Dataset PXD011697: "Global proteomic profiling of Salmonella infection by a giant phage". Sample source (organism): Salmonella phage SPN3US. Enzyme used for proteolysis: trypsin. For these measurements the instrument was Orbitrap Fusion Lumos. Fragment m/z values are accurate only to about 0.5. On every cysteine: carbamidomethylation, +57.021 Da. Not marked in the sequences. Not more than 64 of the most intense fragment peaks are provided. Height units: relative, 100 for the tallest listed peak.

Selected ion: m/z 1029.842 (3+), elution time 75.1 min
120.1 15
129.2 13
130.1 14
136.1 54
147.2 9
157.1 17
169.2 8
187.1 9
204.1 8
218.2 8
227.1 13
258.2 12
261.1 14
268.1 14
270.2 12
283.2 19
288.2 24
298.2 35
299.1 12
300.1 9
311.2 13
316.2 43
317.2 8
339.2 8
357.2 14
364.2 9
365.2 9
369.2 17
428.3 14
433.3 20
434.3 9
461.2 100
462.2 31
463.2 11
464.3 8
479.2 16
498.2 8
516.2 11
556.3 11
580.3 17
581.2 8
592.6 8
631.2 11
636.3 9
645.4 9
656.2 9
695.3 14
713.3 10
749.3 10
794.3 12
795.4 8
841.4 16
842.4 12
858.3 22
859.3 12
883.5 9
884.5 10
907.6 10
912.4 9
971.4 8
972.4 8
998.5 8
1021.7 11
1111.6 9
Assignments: 147.2 [y1], 204.1 [y2], 364.2 [y3], 461.2 [y4], 645.4 [y6], 841.4 [y8], 912.4 [y9], 357.2 [b3], 713.3 [b7], 883.5 [b9], 1111.6 [b11], 129.2 [y1-H2O], 130.1 [y1-NH3], 187.1 [y2-NH3], 339.2 [b3-H2O], 580.3 [b6-H2O], 695.3 [b7-H2O], 794.3 [b8-H2O], 556.3 [y5-H2O or b11++], 120.1 [immonium F], 136.1 [immonium Y], 462.2 [y4 isotope], 581.2 [b6-H2O isotope]
Plausible peptides:
#1 LSRPGSDVALDAQFYEEPEAAPVAIPCGK (high)
Modifications: only the fixed ones; Elemental formula: C136H211N35O45S; Precursor neutral mass: 3086.504 Da